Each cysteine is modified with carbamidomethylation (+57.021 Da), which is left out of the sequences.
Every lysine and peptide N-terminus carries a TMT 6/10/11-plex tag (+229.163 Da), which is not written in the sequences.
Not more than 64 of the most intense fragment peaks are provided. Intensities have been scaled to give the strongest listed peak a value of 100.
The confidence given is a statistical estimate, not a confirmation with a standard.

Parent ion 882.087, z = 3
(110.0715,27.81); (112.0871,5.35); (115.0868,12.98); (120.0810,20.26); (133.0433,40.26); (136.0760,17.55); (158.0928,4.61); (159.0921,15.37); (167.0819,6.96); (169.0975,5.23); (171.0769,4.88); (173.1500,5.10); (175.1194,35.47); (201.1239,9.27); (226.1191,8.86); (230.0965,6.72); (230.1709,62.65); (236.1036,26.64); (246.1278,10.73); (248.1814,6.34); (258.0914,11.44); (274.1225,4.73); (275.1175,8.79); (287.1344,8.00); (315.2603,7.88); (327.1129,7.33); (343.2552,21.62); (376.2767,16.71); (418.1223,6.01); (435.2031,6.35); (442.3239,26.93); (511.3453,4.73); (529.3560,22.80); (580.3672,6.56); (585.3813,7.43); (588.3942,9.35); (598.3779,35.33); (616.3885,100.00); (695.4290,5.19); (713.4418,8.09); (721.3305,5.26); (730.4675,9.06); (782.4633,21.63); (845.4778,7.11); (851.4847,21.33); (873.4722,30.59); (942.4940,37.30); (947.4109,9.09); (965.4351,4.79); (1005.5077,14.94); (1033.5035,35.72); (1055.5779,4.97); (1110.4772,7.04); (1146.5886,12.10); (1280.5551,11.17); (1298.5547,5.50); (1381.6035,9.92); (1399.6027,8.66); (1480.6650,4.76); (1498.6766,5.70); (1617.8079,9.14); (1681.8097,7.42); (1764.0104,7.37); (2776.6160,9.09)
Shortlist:
#1 LVSSPCCIVTSTYGWTAN[Ammonia-loss]MER (speculative, 30%)
Measured neutral mass: 2643.239 Da
Labelled peaks: 112.09 (imm. R-NH3) | 133.04 (imm. C(cam)) | 136.08 (imm. Y) | 158.09 (y1-NH3) | 159.09 (imm. W) | 175.12 (y1) | 201.12 (VT internal) | 230.10 (PC-CO internal) | 230.17 (intact tag) | 246.13 (CI-CO internal) | 258.09 (PC internal) | 274.12 (CI internal) | 287.13 (y2-NH3) | 315.26 (a1) | 343.26 (b1) | 418.12 (PCC internal) | 435.20 (y3) | 442.32 (b2) | 511.35 (b3-H2O) | 529.36 (b3) | 588.39 (a4) | 598.38 (b4-H2O) | 616.39 (b4) | 695.43 (b5-H2O) | 713.44 (b5) | 845.48 (a6) | 873.47 (b6) | 947.41 (y8) | 1005.51 (a7) | 1033.50 (b7) | 1110.48 (y9) | 1146.59 (b8) | 1298.55 (y11) | 1399.60 (y12) | 1480.67 (y13-H2O) | 1498.68 (y13)

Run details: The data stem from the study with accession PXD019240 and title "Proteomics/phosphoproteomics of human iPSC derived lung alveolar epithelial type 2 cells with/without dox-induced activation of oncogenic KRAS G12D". This one is from Homo sapiens. The sample: strain: iPSC line with NKX2-1 GFP and SFTPC tdTomato reporters; material: iPSC-derived alveolar epithelial type 2 cells; genotype: doxycycline-inducible KRAS G12D in AAVS1; extract: whole proteome; tmt mix: doxycycline vs vehicle. Peptides were produced with trypsin as the protease. The spectra were recorded on Q Exactive HF-X. Processing: isotope clusters collapsed and converted to charge 1; other peaks left as measured.